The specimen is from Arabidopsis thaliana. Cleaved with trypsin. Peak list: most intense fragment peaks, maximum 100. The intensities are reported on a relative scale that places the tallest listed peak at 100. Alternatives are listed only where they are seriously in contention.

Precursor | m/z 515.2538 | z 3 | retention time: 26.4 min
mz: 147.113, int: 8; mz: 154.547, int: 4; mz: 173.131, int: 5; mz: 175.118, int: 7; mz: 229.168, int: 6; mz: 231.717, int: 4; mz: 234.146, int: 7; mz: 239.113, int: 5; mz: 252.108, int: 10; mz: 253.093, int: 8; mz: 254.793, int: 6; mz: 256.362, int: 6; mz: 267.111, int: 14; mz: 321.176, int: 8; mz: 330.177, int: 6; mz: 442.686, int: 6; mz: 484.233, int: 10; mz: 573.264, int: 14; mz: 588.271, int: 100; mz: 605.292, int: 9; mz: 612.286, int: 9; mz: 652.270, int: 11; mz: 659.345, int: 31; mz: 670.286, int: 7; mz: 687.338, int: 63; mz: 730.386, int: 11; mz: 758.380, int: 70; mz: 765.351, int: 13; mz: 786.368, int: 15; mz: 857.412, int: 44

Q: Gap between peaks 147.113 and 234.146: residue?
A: The spacing comes out at 87.033. That corresponds to serine (S), residue mass 87.032.

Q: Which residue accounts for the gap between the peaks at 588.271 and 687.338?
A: A residue mass of 99.068, that of valine (V), matches the observed gap of 99.067.

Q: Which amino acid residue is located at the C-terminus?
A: It is lysine (K).

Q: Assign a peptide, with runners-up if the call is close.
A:
* GRETSGVAVNHDSSK | 99%

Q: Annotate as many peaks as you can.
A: 147.113 is y1, 234.146 is y2, 252.108 is internal NH, 253.093 is internal HD, 321.176 is y3, 573.264 is y5, 588.271 is b6, 612.286 is b12²⁺, 659.345 is a7, 670.286 is y6-NH3, 687.338 is b7, 730.386 is a8, 758.380 is b8, 786.368 is y7, 857.412 is y8

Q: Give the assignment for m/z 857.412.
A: The ion y8 accounts for m/z 857.412: the last 8 residues (AVNHDSSK), charge 1+.